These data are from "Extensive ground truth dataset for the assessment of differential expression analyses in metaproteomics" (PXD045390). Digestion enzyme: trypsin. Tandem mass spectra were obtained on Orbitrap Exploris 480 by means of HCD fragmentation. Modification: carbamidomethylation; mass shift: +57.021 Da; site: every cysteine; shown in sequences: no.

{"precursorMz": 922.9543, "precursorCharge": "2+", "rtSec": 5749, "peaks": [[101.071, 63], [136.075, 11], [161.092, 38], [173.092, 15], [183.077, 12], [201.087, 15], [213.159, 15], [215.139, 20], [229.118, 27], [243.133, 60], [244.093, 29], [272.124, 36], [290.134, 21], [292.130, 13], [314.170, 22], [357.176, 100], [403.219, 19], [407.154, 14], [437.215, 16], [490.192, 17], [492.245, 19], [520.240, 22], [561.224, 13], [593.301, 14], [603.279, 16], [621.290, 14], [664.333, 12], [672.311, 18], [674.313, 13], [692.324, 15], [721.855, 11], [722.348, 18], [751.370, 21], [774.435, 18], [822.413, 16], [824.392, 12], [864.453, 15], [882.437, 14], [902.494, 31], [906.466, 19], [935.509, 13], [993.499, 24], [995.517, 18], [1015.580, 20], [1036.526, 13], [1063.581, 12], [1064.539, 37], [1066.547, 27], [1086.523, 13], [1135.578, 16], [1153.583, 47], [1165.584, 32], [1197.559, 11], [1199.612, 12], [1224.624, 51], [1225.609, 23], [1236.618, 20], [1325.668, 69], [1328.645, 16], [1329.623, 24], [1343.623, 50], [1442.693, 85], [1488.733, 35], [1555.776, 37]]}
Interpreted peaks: y2 +AA (161.092); y3 +E (290.134); y4 +L (403.219); y9 (882.437); y10 +L (995.517); y11 +A (1066.547); y12 +S (1153.583); y13 +A (1224.624); y14 +T (1325.668); y15 +Y (1488.733); b2 +ID (229.118); b3 +Q (357.176); b4 +Y (520.240); b5 +T (621.290); b6 +A (692.324); b13 (1343.623); b13++ (672.311); b14 +V (1442.693); b14++ (721.855); b15 +L (1555.776); y3-H2O (272.124); y12-H2O (1135.578); b5-H2O (603.279); b6-H2O (674.313); b11-H2O (1197.559); a4 (492.245); a6 (664.333); internal TA (173.092); internal EA-H2O (183.077); internal EA (201.087); internal VL (213.159); internal LE-CO (215.139); internal LE (243.133); internal DQ (244.093); internal QY (292.130); internal LEA (314.170); internal DQY (407.154); internal ALDH (437.215); Imm-Q (101.071); Imm-Y (136.075)
What it could be:
1) IDQYTASALDHGAVLEAA | 99%
Formula: C80H125N21O29
Calculated mass: 1843.8952 Da
Error: -0.6 ppm
Explained intensity: 72%
Bond coverage: 12 of 17
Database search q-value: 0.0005
Precursor neutral mass: 1843.894 Da
Order taken from the database: I1-D2, D10-A13